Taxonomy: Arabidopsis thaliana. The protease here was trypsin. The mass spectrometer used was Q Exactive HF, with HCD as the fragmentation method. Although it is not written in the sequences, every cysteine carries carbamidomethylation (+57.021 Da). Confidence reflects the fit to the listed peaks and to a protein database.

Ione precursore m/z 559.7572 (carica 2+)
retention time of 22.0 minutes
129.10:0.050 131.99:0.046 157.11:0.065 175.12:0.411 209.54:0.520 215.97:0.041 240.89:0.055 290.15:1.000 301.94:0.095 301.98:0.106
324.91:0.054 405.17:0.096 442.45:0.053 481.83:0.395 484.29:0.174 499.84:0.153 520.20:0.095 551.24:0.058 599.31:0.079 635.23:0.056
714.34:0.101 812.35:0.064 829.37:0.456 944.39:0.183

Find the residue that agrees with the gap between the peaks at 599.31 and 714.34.
With a residue mass of 115.03, aspartate (D) matches the gap of 115.03.

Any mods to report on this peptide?
No, none.

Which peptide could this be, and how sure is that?
* RIVDDDDDR, probability 99%

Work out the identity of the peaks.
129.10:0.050 [n/a] 131.99:0.046 [n/a] 157.11:0.065 [y1-H2O] 175.12:0.411 [y1] 209.54:0.520 [n/a] 215.97:0.041 [n/a] 240.89:0.055 [n/a] 290.15:1.000 [y2] 301.94:0.095 [n/a] 301.98:0.106 [n/a]
324.91:0.054 [n/a] 405.17:0.096 [y3] 442.45:0.053 [n/a] 481.83:0.395 [n/a] 484.29:0.174 [b4] 499.84:0.153 [n/a] 520.20:0.095 [y4] 551.24:0.058 [p-NH3++] 599.31:0.079 [b5] 635.23:0.056 [y5]
714.34:0.101 [b6] 812.35:0.064 [b7-NH3] 829.37:0.456 [b7] 944.39:0.183 [b8]